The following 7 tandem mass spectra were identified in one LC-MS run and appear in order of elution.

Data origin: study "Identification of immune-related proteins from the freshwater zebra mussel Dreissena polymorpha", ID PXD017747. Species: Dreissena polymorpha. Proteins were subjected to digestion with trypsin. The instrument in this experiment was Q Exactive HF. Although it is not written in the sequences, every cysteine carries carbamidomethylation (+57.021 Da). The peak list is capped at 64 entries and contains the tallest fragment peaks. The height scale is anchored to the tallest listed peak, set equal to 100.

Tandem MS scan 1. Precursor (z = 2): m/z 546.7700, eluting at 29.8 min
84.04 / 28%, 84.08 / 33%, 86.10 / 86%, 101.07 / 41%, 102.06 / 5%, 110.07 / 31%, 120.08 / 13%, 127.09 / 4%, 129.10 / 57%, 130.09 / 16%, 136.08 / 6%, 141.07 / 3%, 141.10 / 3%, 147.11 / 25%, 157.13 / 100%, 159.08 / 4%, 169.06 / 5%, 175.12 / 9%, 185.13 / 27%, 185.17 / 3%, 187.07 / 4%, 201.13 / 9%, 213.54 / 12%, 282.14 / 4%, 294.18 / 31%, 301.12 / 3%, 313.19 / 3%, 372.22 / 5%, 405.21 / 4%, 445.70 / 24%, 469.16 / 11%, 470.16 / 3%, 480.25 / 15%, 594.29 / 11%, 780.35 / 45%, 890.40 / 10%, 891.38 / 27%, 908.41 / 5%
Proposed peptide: ALQGENGEFK, probability 0.99
PTMs: none | Precursor error: +0.6 ppm | Share of listed intensity explained: 86%
Fragment annotation:
- imm(E-18), 84.04
- imm(K-17), 84.08
- imm(L/I), 86.10
- imm(Q), 101.07
- imm(E), 102.06
- imm(F), 120.08
- y1-18, 129.10
- y1-17, 130.09
- y1, 147.11
- a2, 157.13
- internal-GE-28, 159.08
- internal-GE-18, 169.06
- b2, 185.13
- internal-GE, 187.07
- y2, 294.18
- internal-GEN, 301.12
- b3, 313.19
- y3-18, 405.21
- y8-18^2, 445.70
- y4, 480.25
- y5, 594.29
- y7, 780.35
- y8-18, 890.40
- y8-17, 891.38
- y8, 908.41

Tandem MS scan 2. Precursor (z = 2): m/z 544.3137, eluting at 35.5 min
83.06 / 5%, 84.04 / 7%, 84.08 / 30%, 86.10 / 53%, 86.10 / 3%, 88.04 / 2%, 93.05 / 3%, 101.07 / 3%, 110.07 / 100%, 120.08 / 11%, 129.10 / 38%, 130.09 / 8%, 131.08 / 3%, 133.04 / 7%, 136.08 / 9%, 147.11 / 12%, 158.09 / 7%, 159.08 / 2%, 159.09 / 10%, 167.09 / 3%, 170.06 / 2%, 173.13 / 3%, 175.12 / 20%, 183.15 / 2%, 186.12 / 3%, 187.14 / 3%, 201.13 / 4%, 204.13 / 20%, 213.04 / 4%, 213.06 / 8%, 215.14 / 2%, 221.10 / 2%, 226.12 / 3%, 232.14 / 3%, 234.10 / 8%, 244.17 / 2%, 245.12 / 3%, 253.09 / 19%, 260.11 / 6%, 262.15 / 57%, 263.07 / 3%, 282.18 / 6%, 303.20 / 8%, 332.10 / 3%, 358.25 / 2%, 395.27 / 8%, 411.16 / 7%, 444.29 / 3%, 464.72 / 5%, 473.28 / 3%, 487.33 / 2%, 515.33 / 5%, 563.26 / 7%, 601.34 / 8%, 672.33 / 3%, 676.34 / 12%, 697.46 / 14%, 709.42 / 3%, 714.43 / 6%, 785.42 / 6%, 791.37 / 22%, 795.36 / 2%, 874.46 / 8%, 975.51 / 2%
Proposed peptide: M(+15.99)DKPLALVGK, probability 0.99
PTMs: oxidation on M1 | Precursor error: +2.0 ppm | Share of listed intensity explained: 34%
Fragment annotation:
- imm(K-17), 84.08
- imm(L/I), 86.10
- imm(D), 88.04
- y1-18, 129.10
- y1-17, 130.09
- y1, 147.11
- y2-18, 186.12
- y2, 204.13
- y5^2, 244.17
- b2, 263.07
- internal-PLA, 282.18
- y3, 303.20
- internal-PLAL, 395.27
- y5, 487.33
- b6, 672.33
- y7, 697.46
- b7, 785.42

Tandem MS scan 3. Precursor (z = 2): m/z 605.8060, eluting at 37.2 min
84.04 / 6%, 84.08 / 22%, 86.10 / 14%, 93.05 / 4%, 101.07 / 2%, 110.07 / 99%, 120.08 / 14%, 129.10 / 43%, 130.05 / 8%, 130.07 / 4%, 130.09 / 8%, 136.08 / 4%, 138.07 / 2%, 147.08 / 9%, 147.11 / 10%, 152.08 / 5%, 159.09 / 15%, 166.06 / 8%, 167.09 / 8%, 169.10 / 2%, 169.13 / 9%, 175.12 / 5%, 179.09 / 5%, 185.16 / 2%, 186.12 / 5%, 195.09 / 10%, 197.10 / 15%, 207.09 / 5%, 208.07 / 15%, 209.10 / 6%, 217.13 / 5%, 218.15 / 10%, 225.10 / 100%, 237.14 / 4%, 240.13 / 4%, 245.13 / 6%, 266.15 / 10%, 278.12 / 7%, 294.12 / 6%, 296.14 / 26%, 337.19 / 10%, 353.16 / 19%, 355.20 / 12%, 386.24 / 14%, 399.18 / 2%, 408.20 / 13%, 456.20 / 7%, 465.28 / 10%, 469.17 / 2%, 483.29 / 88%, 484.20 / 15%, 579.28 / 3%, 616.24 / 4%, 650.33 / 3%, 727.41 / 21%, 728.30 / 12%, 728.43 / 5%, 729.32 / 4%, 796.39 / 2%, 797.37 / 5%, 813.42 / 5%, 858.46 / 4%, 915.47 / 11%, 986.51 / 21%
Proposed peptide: SHAGMPFPPAAK, probability 0.99
PTMs: none | Precursor error: +0.8 ppm | Share of listed intensity explained: 72%
Fragment annotation:
- imm(K-17), 84.08
- imm(H), 110.07
- imm(F), 120.08
- y1-18, 129.10
- y1-17, 130.09
- y1, 147.11
- internal-PA, 169.10
- a2, 197.10
- b2-18, 207.09
- internal-HA, 209.10
- internal-PF-28, 217.13
- y2, 218.15
- b2, 225.10
- internal-PAA, 240.13
- internal-PF, 245.13
- internal-PPA, 266.15
- b3-18, 278.12
- b3, 296.14
- internal-PPAA, 337.19
- b4, 353.16
- y4, 386.24
- a5, 456.20
- y5, 483.29
- b5, 484.20
- y7, 727.41
- y8, 858.46
- y9, 915.47
- y10, 986.51

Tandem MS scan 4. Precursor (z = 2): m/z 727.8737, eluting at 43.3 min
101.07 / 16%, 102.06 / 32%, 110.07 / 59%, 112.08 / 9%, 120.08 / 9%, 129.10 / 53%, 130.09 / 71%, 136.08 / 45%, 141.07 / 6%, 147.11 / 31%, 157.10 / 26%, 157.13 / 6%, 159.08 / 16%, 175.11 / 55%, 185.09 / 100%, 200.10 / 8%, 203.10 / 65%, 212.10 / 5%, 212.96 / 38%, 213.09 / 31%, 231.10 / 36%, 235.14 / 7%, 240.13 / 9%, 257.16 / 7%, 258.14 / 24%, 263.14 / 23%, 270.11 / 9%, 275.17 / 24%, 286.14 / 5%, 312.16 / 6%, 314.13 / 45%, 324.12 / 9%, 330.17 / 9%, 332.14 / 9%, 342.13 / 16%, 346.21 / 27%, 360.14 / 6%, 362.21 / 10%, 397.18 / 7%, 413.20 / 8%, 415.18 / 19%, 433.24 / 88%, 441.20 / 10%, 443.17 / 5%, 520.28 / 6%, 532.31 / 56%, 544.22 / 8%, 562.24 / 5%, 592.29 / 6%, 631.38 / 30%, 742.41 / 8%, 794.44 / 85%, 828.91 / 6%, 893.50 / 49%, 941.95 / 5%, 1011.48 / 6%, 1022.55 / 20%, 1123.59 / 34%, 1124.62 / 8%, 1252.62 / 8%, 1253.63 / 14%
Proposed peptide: TTETEVYVVSAQK, probability 0.99
PTMs: none | Precursor error: +1.9 ppm | Share of listed intensity explained: 81%
Fragment annotation:
- imm(Q), 101.07
- imm(E), 102.06
- y1-18, 129.10
- y1-17, 130.09
- imm(Y), 136.08
- internal-SA-18, 141.07
- y1, 147.11
- internal-SA, 159.08
- a2, 175.11
- b2-18, 185.09
- internal-AQ, 200.10
- b2, 203.10
- internal-TE-18, 213.09
- internal-TE, 231.10
- internal-VY-28, 235.14
- y2-18, 257.16
- y2-17, 258.14
- internal-VY, 263.14
- y2, 275.17
- internal-TEV-18, 312.16
- b3-18, 314.13
- internal-TEV, 330.17
- b3, 332.14
- internal-ETE-18, 342.13
- y3, 346.21
- internal-ETE, 360.14
- internal-VYV, 362.21
- b4-18, 415.18
- y4, 433.24
- y5, 532.31
- b5-18, 544.22
- b5, 562.24
- y6, 631.38
- y7, 794.44
- y8, 893.50
- y9, 1022.55
- y10, 1123.59
- y11, 1252.62

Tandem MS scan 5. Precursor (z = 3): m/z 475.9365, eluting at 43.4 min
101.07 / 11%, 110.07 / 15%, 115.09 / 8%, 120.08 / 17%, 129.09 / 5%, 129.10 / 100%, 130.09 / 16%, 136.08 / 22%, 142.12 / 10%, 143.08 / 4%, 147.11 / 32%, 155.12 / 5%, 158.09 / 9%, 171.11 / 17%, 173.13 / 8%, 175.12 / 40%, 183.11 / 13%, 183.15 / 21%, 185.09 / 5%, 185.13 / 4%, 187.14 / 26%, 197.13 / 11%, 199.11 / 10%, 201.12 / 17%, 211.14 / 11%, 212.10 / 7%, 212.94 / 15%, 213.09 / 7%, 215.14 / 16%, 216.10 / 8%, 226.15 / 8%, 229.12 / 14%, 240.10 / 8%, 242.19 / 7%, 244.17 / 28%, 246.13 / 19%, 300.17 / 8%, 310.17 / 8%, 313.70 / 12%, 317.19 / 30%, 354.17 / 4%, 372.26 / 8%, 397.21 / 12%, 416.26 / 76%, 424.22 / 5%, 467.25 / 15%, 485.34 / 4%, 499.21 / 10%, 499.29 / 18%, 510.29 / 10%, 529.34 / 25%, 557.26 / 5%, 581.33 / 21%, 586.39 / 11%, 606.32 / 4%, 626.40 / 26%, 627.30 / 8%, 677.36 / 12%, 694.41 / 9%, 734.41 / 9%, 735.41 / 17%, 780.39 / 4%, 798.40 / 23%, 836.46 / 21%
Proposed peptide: IDPTNGEITLKPK, probability 0.90
PTMs: none | Precursor error: +0.1 ppm | Share of listed intensity explained: 24%
Fragment annotation:
- y1-18, 129.10
- y1-17, 130.09
- y1, 147.11
- a2, 201.12
- y2-18, 226.15
- b2, 229.12
- y2, 244.17
- y3, 372.26
- y4, 485.34
- y5, 586.39
Further peaks fit a co-eluting peptide: AGLKEPSDPLVAAR, 3+, precursor 475.27. Ions: y1 175.12, y3 317.19, y4 416.26, b5 499.29, y5 529.34, y6 626.40, b8 798.40

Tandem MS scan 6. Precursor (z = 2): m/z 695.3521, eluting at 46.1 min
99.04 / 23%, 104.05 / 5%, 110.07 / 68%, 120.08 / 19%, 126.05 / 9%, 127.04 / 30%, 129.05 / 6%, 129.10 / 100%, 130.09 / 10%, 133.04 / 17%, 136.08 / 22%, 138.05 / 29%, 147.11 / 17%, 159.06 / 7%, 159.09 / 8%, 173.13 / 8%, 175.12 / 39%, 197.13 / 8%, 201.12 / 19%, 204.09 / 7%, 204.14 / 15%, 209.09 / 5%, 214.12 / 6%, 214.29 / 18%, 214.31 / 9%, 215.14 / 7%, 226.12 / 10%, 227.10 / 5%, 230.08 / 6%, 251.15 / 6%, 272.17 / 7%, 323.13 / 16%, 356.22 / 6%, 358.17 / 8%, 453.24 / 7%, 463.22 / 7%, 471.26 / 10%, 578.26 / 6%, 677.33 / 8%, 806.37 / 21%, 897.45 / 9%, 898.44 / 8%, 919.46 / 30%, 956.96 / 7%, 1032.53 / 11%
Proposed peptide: DNKLIEVDCVGK, probability 0.90
PTMs: only the fixed ones | Precursor error: -5.3 ppm | Share of listed intensity explained: 39%
Fragment annotation:
- y1-18, 129.10
- y1-17, 130.09
- imm(C(cam)), 133.04
- y1, 147.11
- y2, 204.14
- b2, 230.08
- b3, 358.17
- b4-18, 453.24
- y4, 463.22
- b4, 471.26
- y5, 578.26
- y6, 677.33
- y7, 806.37
- y8, 919.46
- y9, 1032.53

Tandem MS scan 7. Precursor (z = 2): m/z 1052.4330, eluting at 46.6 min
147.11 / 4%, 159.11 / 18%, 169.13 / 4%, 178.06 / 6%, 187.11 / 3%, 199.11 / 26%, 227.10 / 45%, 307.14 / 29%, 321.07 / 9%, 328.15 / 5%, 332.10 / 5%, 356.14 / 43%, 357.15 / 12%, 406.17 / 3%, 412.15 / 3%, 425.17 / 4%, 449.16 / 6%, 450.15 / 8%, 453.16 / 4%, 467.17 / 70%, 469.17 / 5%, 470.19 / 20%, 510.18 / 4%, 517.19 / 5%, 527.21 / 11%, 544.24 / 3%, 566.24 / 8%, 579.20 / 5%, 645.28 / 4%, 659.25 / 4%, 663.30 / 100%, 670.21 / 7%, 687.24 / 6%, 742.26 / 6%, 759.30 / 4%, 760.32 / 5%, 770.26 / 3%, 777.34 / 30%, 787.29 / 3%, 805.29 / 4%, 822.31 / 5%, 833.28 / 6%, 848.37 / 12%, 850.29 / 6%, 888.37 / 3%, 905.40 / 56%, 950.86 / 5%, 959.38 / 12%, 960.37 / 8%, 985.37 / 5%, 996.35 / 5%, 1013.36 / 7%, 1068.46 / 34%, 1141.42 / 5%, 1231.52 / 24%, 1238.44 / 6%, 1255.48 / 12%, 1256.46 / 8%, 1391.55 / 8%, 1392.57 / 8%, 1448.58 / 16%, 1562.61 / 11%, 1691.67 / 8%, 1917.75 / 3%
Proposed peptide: SVPEENGCYYGANPVCCK, probability 0.99
PTMs: only the fixed ones | Precursor error: +0.9 ppm | Share of listed intensity explained: 79%
Fragment annotation:
- y1, 147.11
- a2, 159.11
- b2, 187.11
- internal-PE-28, 199.11
- internal-PE, 227.10
- y2, 307.14
- internal-CC, 321.07
- internal-NGC, 332.10
- internal-PEE, 356.14
- internal-YGAN, 406.17
- y3-18, 449.16
- y3-17, 450.15
- y3, 467.17
- internal-PEEN, 470.19
- internal-PVCC, 517.19
- internal-PEENG, 527.21
- y4, 566.24
- y5, 663.30
- internal-PEENGC, 687.24
- y6-17, 760.32
- y6, 777.34
- y7, 848.37
- y8-17, 888.37
- y8, 905.40
- y16-17^2, 950.86
- y16^2, 959.38
- y9, 1068.46
- y10, 1231.52
- y11, 1391.55
- y12, 1448.58
- y13, 1562.61
- y14, 1691.67
- y16, 1917.75